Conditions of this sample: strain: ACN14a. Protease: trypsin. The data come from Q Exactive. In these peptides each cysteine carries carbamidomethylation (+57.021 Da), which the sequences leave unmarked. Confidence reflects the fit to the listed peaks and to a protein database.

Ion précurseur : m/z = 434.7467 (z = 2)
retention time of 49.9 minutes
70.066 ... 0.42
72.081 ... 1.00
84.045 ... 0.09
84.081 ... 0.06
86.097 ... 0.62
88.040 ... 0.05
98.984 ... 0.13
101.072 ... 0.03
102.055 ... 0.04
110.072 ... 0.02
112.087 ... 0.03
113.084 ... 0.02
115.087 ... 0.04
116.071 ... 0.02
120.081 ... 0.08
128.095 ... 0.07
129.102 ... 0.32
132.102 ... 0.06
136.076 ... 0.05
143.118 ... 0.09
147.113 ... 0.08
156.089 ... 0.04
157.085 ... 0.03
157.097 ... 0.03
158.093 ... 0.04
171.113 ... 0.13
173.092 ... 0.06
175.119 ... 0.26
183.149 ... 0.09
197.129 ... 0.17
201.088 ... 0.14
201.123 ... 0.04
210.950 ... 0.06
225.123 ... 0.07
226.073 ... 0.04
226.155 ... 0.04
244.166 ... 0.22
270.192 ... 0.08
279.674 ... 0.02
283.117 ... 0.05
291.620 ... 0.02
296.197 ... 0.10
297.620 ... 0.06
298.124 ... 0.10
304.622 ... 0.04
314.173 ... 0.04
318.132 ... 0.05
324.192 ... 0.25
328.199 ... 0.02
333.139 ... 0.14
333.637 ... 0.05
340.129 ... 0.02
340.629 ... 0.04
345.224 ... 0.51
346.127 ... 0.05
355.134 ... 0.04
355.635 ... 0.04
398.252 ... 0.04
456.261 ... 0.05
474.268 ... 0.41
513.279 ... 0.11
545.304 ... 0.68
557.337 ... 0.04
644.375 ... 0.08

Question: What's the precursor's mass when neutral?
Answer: 867.479 Da, calculated as (m/z − 1.00728) × 2.

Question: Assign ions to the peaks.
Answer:
  72.081 immonium V
  84.045 a1+
  86.097 immonium L/I
  101.072 immonium Q
  102.055 immonium E
  112.087 immonium R-NH3
  143.118 internal VA-CO
  158.093 y1-NH3+
  171.113 internal VA
  173.092 internal AE-CO
  175.119 y1+
  197.129 a2+
  201.088 internal AE
  225.123 b2+
  270.192 y2-H2O+
  296.197 a3+
  324.192 b3+
  328.199 y3-NH3+
  345.224 y3+
  456.261 y4-H2O+
  474.268 y4+
  545.304 y5+
  644.375 y6+

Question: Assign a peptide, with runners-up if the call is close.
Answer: (pyro)-QLVAEGLR (confidence 0.99)